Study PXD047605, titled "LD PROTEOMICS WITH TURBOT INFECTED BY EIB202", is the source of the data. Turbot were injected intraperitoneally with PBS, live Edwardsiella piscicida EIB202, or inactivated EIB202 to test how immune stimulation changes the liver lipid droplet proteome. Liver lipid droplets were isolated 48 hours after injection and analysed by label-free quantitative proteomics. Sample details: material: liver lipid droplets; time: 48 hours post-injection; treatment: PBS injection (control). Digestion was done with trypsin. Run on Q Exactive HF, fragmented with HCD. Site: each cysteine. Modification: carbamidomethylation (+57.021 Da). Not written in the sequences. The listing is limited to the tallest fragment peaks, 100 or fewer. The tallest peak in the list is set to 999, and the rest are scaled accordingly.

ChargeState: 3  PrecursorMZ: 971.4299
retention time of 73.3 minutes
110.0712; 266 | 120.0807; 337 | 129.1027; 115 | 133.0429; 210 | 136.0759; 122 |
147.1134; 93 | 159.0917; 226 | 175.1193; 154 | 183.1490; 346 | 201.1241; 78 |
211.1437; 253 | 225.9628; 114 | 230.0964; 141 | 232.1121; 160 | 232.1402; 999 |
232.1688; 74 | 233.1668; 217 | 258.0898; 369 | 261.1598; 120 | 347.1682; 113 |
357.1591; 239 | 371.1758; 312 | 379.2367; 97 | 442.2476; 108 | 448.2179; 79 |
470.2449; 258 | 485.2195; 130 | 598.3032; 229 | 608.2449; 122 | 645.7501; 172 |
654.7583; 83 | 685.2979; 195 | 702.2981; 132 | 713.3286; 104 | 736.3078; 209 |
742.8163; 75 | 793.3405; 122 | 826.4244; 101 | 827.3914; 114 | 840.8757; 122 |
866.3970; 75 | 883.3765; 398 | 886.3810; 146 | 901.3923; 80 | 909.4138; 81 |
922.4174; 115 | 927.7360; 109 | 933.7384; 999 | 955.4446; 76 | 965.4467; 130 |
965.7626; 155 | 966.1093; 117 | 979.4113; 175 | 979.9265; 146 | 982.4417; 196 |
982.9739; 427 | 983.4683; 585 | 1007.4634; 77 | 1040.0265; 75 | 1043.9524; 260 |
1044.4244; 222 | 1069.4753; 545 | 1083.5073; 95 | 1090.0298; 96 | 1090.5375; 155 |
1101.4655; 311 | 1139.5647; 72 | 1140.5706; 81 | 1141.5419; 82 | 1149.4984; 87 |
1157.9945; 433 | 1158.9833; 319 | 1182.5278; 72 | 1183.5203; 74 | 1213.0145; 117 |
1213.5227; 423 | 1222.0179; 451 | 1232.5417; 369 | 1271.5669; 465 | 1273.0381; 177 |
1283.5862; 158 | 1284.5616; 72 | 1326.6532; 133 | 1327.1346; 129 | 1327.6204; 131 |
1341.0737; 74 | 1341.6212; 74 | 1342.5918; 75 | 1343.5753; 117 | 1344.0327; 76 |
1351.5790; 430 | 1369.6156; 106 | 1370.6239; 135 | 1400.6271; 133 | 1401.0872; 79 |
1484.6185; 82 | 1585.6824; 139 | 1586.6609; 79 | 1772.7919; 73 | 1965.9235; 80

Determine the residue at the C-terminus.
Arginine, i.e. R.

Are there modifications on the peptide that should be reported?
Yes, the following: deamidation on N21.

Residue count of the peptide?
23 residues in total.

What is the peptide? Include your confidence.
LPCVQLDEWWTDHYSVFQCTN[Deamidated]GR - very strong

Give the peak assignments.
110.0712	immonium H
120.0807	immonium F
133.0429	immonium C(cam)
136.0759	immonium Y
159.0917	immonium W
175.1193	y1
183.1490	a2
211.1437	b2
230.0964	PC-CO internal
232.1402	y2
258.0898	PC internal
347.1682	y3
357.1591	PCV internal
371.1758	b3
442.2476	a4
448.2179	y4
470.2449	b4
485.2195	PCVQ internal
598.3032	b5
608.2449	y5
685.2979	y11^2+
713.3286	PCVQLD internal
736.3078	y6
742.8163	y12^2+
793.3405	y13^2+
826.4244	b7
840.8757	b13^2+
883.3765	y7
886.3810	y14^2+
901.3923	y21^3+
922.4174	b14^2+
933.7384	y22^3+
955.4446	b8
965.7626	precursor-NH3^3+
979.4113	y15^2+
982.4417	y8
1043.9524	y16^2+
1069.4753	y9
1101.4655	y17^2+
1141.5419	b9
1149.4984	y18-NH3^2+
1157.9945	y18^2+
1213.0145	y19-H2O^2+
1213.5227	y19-NH3^2+
1222.0179	y19^2+
1232.5417	y10
1271.5669	y20^2+
1283.5862	b20^2+
1327.6204	b10
1341.0737	b21^2+
1342.5918	y21-H2O^2+
1351.5790	y21^2+
1369.6156	y11
1370.6239	y11 iso1
1484.6185	y12
1585.6824	y13